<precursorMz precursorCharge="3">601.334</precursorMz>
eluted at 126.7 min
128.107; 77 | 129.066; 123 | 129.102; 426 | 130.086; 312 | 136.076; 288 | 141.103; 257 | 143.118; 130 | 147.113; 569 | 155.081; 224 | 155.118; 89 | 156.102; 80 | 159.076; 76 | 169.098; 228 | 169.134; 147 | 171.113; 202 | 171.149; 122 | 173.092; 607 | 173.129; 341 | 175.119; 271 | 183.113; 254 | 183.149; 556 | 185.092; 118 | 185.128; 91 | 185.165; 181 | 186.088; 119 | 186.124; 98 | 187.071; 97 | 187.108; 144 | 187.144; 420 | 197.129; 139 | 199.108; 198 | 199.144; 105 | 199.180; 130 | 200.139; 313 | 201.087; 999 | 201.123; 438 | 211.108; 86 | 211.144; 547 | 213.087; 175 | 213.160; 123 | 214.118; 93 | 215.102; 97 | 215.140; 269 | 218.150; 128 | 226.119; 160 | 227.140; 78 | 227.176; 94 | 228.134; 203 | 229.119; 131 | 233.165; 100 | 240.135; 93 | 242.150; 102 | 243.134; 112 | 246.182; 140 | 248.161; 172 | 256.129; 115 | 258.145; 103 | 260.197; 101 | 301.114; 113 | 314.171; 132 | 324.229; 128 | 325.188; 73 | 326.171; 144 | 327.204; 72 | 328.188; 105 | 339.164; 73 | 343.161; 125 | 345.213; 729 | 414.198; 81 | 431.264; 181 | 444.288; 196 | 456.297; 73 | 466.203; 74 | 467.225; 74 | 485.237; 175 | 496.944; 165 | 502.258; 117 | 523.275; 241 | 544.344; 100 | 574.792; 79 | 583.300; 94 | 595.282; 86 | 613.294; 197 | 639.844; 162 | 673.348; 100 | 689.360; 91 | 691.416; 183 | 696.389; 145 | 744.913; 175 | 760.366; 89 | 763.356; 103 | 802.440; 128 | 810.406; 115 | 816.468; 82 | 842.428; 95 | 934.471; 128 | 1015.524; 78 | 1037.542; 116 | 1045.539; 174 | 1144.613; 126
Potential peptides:
  AEIPLLQNLHNDVPTK - 99%
Modifications: none
Intensity explained: 31%
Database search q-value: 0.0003
Residues the ladder does not order: A1-E2, N8-L9, N11-V13
Fragment annotation: 201.09 b2, 345.21 y3, 173.09 a2, 147.11 y1, 129.10 y1-H2O, 130.09 y1-NH3, 744.91 y13^2, 248.16 y2, 496.94 y13^3, 639.84 y11^2, 696.39 y12^2, 314.17 b3, 324.23 int(IPL), 1037.54 y9, 810.41 y7, 328.19 y3-NH3, 673.35 y6, 583.30 y10^2, 574.79 y10-NH3^2, 466.20 int(HNDV), 327.20 y3-H2O

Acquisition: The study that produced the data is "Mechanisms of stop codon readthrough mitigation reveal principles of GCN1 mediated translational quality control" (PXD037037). Species in the dataset: Caenorhabditis elegans and Homo sapiens. Peptides were generated by digestion with trypsin. MS2 spectra: HCD, acquired on Q Exactive HF.